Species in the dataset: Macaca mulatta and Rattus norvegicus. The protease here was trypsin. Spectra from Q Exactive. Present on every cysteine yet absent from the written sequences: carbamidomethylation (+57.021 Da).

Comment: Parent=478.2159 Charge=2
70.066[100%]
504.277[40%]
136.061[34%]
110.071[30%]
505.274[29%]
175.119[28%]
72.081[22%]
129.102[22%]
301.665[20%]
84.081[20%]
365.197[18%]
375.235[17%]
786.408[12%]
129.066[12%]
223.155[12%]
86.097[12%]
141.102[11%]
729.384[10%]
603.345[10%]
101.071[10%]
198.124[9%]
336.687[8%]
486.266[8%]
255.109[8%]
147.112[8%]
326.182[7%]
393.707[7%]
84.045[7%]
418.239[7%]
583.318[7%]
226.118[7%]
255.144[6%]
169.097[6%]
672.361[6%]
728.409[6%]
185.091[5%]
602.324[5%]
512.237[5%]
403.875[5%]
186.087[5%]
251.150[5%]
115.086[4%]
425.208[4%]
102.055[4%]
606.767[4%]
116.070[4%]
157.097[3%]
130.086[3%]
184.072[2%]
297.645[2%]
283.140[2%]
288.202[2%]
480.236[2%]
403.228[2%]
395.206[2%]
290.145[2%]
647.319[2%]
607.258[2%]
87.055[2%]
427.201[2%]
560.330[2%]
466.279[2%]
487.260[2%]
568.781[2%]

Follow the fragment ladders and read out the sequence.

The precursor appears at m/z 478.2159 with charge 2+; its neutral mass is 954.417 Da.

Stepping through the y ions from the C-terminus, beginning from water plus a proton (19.018):
y1 175.119: +156.101 = R
y2 288.202: +113.083 = L/I
y3 375.235: +87.033 = S
y4 504.277: +129.042 = E
y5 603.345: +99.068 = V
Delta (MH+ - last y): 352.08 = a gap of unknown composition

b ladder (N-terminus first), start = proton (1.007):
b ion 129.066: +128.059 = a gap that fits Q, or A + G (order open)
b ion 186.087: +57.021 = G

From b 186.087, y 603.345 and the neutral mass: 167.00 = S(+79.97)

Combined: <128.059>GS(ph)VESLR. These steps give only the mass of each gap. Mass does not tell L from I, so L stands for either.

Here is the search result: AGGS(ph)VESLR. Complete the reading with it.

Gap 128.059 -> AG (128.059)
The peptide's calculated mass is 954.417 Da.

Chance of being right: 99%
Interpreted peaks:
mz,ion
175.119,y1
288.202,y2
375.235,y3
504.277,y4
603.345,y5
129.066,b2
186.087,b3
486.266,y4-H2O
672.361,y6-H3PO4
336.687,y6-H3PO4 2+
729.384,y7-H3PO4
365.197,y7-H3PO4 2+
786.408,y8-H3PO4
393.707,y8-H3PO4 2+
255.109,b4-H3PO4
101.071,a2
72.081,V immonium
84.045,E-H2O immonium
86.097,L/I immonium
102.055,E immonium